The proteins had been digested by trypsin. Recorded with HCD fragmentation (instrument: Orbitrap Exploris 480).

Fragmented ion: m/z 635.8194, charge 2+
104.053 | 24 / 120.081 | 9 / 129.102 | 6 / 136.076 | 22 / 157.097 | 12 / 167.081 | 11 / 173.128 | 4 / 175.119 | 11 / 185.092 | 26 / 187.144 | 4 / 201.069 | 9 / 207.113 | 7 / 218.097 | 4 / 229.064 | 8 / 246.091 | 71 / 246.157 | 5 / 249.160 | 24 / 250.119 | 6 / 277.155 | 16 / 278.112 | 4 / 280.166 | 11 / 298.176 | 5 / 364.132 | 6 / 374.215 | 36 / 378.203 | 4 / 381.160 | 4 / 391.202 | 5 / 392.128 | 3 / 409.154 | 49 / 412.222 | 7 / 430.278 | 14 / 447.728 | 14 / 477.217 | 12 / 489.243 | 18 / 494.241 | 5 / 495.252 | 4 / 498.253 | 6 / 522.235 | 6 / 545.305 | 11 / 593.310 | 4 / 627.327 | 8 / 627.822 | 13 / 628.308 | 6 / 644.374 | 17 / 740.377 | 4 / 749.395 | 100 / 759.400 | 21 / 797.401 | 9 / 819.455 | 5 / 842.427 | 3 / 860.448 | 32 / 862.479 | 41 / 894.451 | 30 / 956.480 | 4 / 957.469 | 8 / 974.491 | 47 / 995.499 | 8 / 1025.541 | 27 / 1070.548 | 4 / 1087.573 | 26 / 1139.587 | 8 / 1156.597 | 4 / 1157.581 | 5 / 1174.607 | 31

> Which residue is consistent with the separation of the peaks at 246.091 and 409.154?
gap=163.063; residue=tyrosine (Y); residue mass=163.063

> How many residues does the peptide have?
A total of 11 residues.

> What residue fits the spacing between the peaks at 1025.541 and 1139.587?
They sit 114.046 apart, and that matches asparagine (N) (residue mass 114.043).

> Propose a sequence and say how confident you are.
MNYILFDGAAR, very high, 99%

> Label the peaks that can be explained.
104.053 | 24 immonium M / 120.081 | 9 immonium F / 129.102 | 6 n/a / 136.076 | 22 immonium Y / 157.097 | 12 n/a / 167.081 | 11 n/a / 173.128 | 4 n/a / 175.119 | 11 y1 / 185.092 | 26 n/a / 187.144 | 4 n/a / 201.069 | 9 n/a / 207.113 | 7 n/a / 218.097 | 4 a2 / 229.064 | 8 b2-NH3 / 246.091 | 71 b2 / 246.157 | 5 y2 / 249.160 | 24 YI-CO internal / 250.119 | 6 NY-CO internal / 277.155 | 16 YI internal / 278.112 | 4 NY internal / 280.166 | 11 n/a / 298.176 | 5 n/a / 364.132 | 6 n/a / 374.215 | 36 y4 / 378.203 | 4 n/a / 381.160 | 4 a3 / 391.202 | 5 n/a / 392.128 | 3 b3-NH3 / 409.154 | 49 b3 / 412.222 | 7 n/a / 430.278 | 14 n/a / 447.728 | 14 n/a / 477.217 | 12 n/a / 489.243 | 18 y5 / 494.241 | 5 a4 / 495.252 | 4 n/a / 498.253 | 6 n/a / 522.235 | 6 b4 / 545.305 | 11 n/a / 593.310 | 4 n/a / 627.327 | 8 n/a / 627.822 | 13 n/a / 628.308 | 6 n/a / 644.374 | 17 n/a / 740.377 | 4 n/a / 749.395 | 100 y7 / 759.400 | 21 n/a / 797.401 | 9 n/a / 819.455 | 5 n/a / 842.427 | 3 n/a / 860.448 | 32 n/a / 862.479 | 41 y8 / 894.451 | 30 n/a / 956.480 | 4 n/a / 957.469 | 8 n/a / 974.491 | 47 n/a / 995.499 | 8 n/a / 1025.541 | 27 y9 / 1070.548 | 4 n/a / 1087.573 | 26 n/a / 1139.587 | 8 y10 / 1156.597 | 4 n/a / 1157.581 | 5 n/a / 1174.607 | 31 n/a

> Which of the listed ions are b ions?
b2, b3 and b4.